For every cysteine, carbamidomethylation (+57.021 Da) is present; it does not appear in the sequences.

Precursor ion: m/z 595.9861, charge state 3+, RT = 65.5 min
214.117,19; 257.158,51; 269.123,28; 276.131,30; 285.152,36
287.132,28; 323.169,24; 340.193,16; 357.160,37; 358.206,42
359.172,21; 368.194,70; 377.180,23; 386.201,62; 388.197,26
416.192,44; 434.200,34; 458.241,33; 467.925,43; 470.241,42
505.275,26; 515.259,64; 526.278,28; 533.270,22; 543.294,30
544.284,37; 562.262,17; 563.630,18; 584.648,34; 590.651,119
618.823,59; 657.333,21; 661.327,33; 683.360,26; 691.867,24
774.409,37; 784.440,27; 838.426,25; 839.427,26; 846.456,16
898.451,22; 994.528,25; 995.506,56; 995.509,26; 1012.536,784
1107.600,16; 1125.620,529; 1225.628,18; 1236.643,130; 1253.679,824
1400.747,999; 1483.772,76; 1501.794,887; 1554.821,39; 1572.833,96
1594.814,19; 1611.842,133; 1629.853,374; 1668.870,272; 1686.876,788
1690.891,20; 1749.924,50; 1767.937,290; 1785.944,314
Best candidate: VGGATFQIPMQIRPDR
Confidence in the match: 99%
Modifications: none
Elemental formula: C78H128N24O22S
Neutral mass: 1784.936 Da
Order taken from the database: Q11-I12, R13-D15
Labelled peaks: b3+ at 214.12; a4+ at 257.16; b4+ at 285.15; internal GGAT at 287.13; internal PMQ at 357.16; a5+ at 358.21; internal TFQ-H2O at 359.17; b5-H2O+ at 368.19; internal TFQ at 377.18; b5+ at 386.20; y7++ at 458.24; internal QIPM at 470.24; a6+ at 505.28; b6-H2O+ at 515.26; y4-NH3+ at 526.28; b6+ at 533.27; y4+ at 543.29; y10-NH3++ at 618.82; b7+ at 661.33; b13-NH3++ at 691.87; b8+ at 774.41; y6+ at 784.44; y7-NH3+ at 898.45; y8-H2O+ at 994.53; y8-NH3+ at 995.51; y8+ at 1012.54; y9-H2O+ at 1107.60; y9+ at 1125.62; b12-H2O+ at 1225.63; y10-NH3+ at 1236.64; y10+ at 1253.68; y11+ at 1400.75; y12-H2O+ at 1483.77; y12+ at 1501.79; y13-H2O+ at 1554.82; y13+ at 1572.83; b15-NH3+ at 1594.81; b15+ at 1611.84; y14+ at 1629.85; y15-H2O+ at 1668.87; y15+ at 1686.88; precursor+ at 1785.94

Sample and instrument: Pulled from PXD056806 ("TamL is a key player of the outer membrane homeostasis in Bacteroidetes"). Sample species: Flavobacterium johnsoniae. Recorded for this sample: medium: CYE medium. Digestion: trypsin. Instrument = timsTOF Pro.